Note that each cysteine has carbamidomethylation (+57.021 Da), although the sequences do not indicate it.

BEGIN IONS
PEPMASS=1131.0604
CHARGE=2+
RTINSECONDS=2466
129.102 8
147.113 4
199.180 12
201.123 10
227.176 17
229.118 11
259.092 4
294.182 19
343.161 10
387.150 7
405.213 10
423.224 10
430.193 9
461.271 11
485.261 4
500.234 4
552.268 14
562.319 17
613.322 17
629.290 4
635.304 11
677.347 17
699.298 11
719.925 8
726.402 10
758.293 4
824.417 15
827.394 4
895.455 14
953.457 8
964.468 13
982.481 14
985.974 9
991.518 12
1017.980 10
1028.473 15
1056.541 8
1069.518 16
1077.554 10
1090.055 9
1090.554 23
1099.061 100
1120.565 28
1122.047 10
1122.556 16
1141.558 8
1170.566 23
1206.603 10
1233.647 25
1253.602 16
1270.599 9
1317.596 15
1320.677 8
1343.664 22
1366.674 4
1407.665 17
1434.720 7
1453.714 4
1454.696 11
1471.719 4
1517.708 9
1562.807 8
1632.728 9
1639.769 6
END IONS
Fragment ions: y1 +K at 147.113, y2 +F at 294.182, y3 +E at 423.224, y4 +E at 552.268, y5 +M(+15.99) at 699.298, y6 +K at 827.394, y8 +SN at 1028.473, y9 +I at 1141.558, y10 +E at 1270.599, y11 +H at 1407.665, y15²⁺ at 953.457, y16²⁺ +E at 1017.980, b2 +LL at 227.176, b4 +EE at 485.261, b5 +Q at 613.322, b6 +L at 726.402, b8 +QH at 991.518, b9 +E at 1120.565, b10 +I at 1233.647, b11 +S at 1320.677, b12 +N at 1434.720, b13 +K at 1562.807, y1-H2O at 129.102, y3-H2O at 405.213, y5-CH4SO at 635.304, y8-CH4SO at 964.468, y9-CH4SO at 1077.554, y10-CH4SO at 1206.603, y11-CH4SO at 1343.664, y12-CH4SO at 1471.719, y12-H2O at 1517.708, y16-CH4SO²⁺ at 985.974, a2 at 199.180, p-CH4SO²⁺ at 1099.061, p-H2O²⁺ at 1122.047, p-NH3²⁺ at 1122.556, int EEQ at 387.150, int LEEQ at 500.234
Top candidate: LLEEQLQHEISNKM(+15.99)EEFK - high, 99%
PTMs: oxidation on M14
Chemical formula: C98H157N25O34S
Mass error: +0.8 ppm
Backbone bonds with an ion: 16 of 17
Source protein: Kinectin (KTN1, Q86UP2)
Location: 684-701
Neutral mass: 2260.106 Da
Stretches of unproven order: none
Apparently also in the isolation window: DLNSQADSLM(+15.99)TSSAFDTSQVK/2 at m/z 1131.02, with b2 at 229.118, b3 at 343.161, b4 at 430.193, y4 at 461.271, y5 at 562.319, b6 at 629.290, y6 at 677.347, y7 at 824.417, y8 at 895.455, y9 at 982.481, y10 at 1069.518, y11 at 1170.566, y12 at 1317.596

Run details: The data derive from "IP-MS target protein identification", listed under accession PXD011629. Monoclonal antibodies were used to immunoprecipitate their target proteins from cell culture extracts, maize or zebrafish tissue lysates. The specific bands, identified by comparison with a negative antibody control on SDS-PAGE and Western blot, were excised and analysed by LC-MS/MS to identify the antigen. Sample details: material: SDS-PAGE gel band of immunoprecipitate; treatment: immunoprecipitation with monoclonal antibody; extract: antibody pull-down, in-gel digest. Enzymatic digestion was performed using trypsin. Fragmentation | HCD.